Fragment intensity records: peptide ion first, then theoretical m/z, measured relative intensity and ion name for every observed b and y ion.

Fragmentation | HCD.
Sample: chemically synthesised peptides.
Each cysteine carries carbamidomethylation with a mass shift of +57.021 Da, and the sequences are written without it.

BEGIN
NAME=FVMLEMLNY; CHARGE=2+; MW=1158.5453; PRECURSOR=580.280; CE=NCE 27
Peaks
182.081 / 100 = y1
247.144 / 38 = b2
296.124 / 35 = y2
378.185 / 23 = b3
491.269 / 16 = b4
620.311 / 39 = b5
751.352 / 46 = b6
864.436 / 16 = b7
END

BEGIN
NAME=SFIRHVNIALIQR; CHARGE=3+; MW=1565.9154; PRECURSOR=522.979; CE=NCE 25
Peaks
175.119 / 5 = y1
235.108 / 6 = b2
303.178 / 5 = y2
321.180 / 6 = b5++
370.714 / 16 = b6++
416.262 / 26 = y3
427.735 / 100 = b7++
484.277 / 46 = b8++
504.293 / 10 = b4
519.796 / 56 = b9++
529.346 / 56 = y4
532.322 / 2 = y9++
576.338 / 11 = b10++
600.383 / 64 = y5
610.373 / 15 = y10++
641.352 / 29 = b5
666.915 / 35 = y11++
713.467 / 24 = y6
740.420 / 9 = b6
827.510 / 24 = y7
854.463 / 8 = b7
END

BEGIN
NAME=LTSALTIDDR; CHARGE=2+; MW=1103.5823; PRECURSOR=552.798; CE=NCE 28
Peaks
175.119 / 16 = y1
215.139 / 94 = b2
290.146 / 38 = y2
302.171 / 5 = b3
310.156 / 1 = y5++
366.698 / 9 = y6++
373.208 / 30 = b4
402.217 / 1 = y7++
405.173 / 18 = y3
445.733 / 4 = y8++
486.292 / 8 = b5
496.256 / 5 = y9++
518.257 / 29 = y4
587.340 / 2 = b6
619.305 / 85 = y5
700.424 / 1 = b7
732.389 / 44 = y6
803.426 / 22 = y7
815.451 / 1 = b8
890.458 / 100 = y8
991.505 / 18 = y9
END

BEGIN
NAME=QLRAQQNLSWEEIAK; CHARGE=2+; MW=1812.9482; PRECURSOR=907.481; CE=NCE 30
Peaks
147.113 / 44 = y1
218.150 / 100 = y2
242.150 / 5 = b2
331.234 / 45 = y3
398.251 / 11 = b3
420.228 / 9 = b7++
460.277 / 36 = y4
476.770 / 10 = b8++
520.286 / 15 = b9++
589.319 / 18 = y5
597.347 / 11 = b5
613.325 / 5 = b10++
677.847 / 45 = b11++
725.405 / 18 = b6
742.368 / 64 = b12++
775.398 / 15 = y6
798.910 / 10 = b13++
834.429 / 9 = b14++
839.448 / 17 = b7
862.430 / 18 = y7
952.532 / 54 = b8
975.515 / 4 = y8
1039.564 / 65 = b9
1089.557 / 3 = y9
1225.644 / 29 = b10
1354.686 / 31 = b11
1483.729 / 53 = b12
1596.813 / 24 = b13
1667.850 / 15 = b14
END

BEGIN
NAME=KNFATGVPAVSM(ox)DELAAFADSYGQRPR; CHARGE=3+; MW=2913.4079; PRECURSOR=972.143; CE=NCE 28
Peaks
175.119 / 2 = y1
272.172 / 2 = y2
390.214 / 6 = b3
432.228 / 22 = y7++
461.251 / 8 = b4
489.741 / 1 = y8++
562.298 / 9 = b5
619.320 / 3 = b6
669.831 / 1 = y12++
718.388 / 45 = b7
726.373 / 2 = y13++
790.894 / 10 = y14++
815.441 / 1 = b8
863.448 / 8 = y7
933.459 / 2 = b18++
965.442 / 4 = y17++
985.547 / 2 = b10
1014.976 / 2 = y18++
1050.494 / 3 = y19++
1099.021 / 100 = y20++
1148.555 / 6 = y21++
1177.066 / 20 = y22++
1196.581 / 6 = y10
1227.589 / 21 = y23++
1263.108 / 13 = y24++
1336.642 / 11 = y25++
1338.655 / 2 = y12
END

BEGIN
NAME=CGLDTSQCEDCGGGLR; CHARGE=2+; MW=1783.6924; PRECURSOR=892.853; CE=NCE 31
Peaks
175.119 / 12 = y1
218.059 / 76 = b2
331.143 / 81 = b3
446.170 / 62 = b4
619.298 / 53 = y6
734.325 / 44 = y7
863.368 / 53 = y8
1023.398 / 100 = y9
1151.457 / 51 = y10
1238.489 / 81 = y11
1339.536 / 44 = y12
1454.563 / 41 = y13
END

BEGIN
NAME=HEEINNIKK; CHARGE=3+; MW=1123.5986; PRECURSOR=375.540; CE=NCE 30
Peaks
147.113 / 51 = y1
267.109 / 78 = b2
275.208 / 47 = y2
388.292 / 17 = y3
396.151 / 100 = b3
502.335 / 17 = y4
509.235 / 48 = b4
616.378 / 14 = y5
END

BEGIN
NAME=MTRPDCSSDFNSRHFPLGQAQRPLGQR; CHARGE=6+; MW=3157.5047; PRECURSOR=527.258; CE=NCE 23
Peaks
175.119 / 2 = y1
195.102 / 1 = b3++
233.095 / 4 = b2
301.142 / 3 = b5++
309.182 / 1 = y8+++
351.869 / 2 = y9+++
370.876 / 2 = y10+++
381.157 / 3 = b6++
389.197 / 3 = b3
424.673 / 2 = b7++
427.751 / 9 = y7++
440.921 / 54 = y12+++
463.270 / 25 = y8++
489.944 / 8 = y13+++
525.703 / 4 = b9++
555.810 / 100 = y10++
564.572 / 26 = b14+++
570.336 / 3 = y5
612.352 / 17 = y11++
613.595 / 21 = b15+++
616.675 / 3 = y16+++
654.689 / 3 = y17+++
660.878 / 33 = y12++
683.640 / 4 = b17+++
702.648 / 5 = b18+++
742.054 / 4 = y19+++
777.825 / 2 = b13++
846.354 / 9 = b14++
END

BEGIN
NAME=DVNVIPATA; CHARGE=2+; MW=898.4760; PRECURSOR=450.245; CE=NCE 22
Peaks
215.103 / 100 = b2
329.146 / 47 = b3
359.193 / 46 = y4
428.214 / 31 = b4
472.277 / 8 = y5
541.298 / 8 = b5
685.388 / 30 = y7
END

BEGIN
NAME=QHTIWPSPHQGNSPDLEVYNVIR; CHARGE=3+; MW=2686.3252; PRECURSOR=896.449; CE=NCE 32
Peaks
175.119 / 43 = y1
266.125 / 71 = b2
288.203 / 9 = y2
367.172 / 22 = b3
387.271 / 7 = y3
480.257 / 9 = b4
501.314 / 16 = y4
542.770 / 5 = b9++
609.330 / 10 = y10++
664.378 / 32 = y5
666.336 / 9 = b5
763.446 / 40 = y6
870.937 / 43 = y15++
892.489 / 29 = y7
919.463 / 85 = y16++
947.473 / 7 = b8
962.979 / 11 = y17++
1005.573 / 57 = y8
1011.506 / 82 = y18++
1084.532 / 4 = b9
1104.545 / 60 = y19++
1120.600 / 15 = y9
1161.087 / 7 = y20++
1211.611 / 12 = y21++
1212.591 / 12 = b10
1217.652 / 100 = y10
1304.684 / 32 = y11
1418.727 / 18 = y12
1475.749 / 69 = y13
1603.807 / 27 = y14
1740.866 / 6 = y15
1837.919 / 6 = y16
END

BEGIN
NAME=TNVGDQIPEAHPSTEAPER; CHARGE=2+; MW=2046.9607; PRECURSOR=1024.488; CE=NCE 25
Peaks
401.214 / 5 = y3
472.251 / 6 = y4
615.273 / 11 = b6
660.813 / 6 = y12++
728.357 / 20 = b7
781.384 / 13 = y14++
838.897 / 4 = y15++
867.408 / 7 = y16++
886.427 / 40 = y8
916.942 / 11 = y17++
1023.485 / 17 = y9
1162.549 / 29 = b11
1320.618 / 100 = y12
1576.724 / 5 = b15
END

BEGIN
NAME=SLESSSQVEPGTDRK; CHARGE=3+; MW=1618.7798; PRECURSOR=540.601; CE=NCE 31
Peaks
147.113 / 16 = y1
201.123 / 50 = b2
303.214 / 12 = y2
330.166 / 8 = b3
337.185 / 24 = y6++
401.706 / 8 = y7++
451.241 / 3 = y8++
504.230 / 3 = b5
515.270 / 7 = y9++
558.786 / 12 = y10++
576.310 / 7 = y5
602.302 / 17 = y11++
645.818 / 47 = y12++
673.363 / 100 = y6
710.339 / 83 = y13++
719.321 / 6 = b7
802.405 / 34 = y7
818.389 / 3 = b8
901.474 / 16 = y8
1029.532 / 4 = y9
END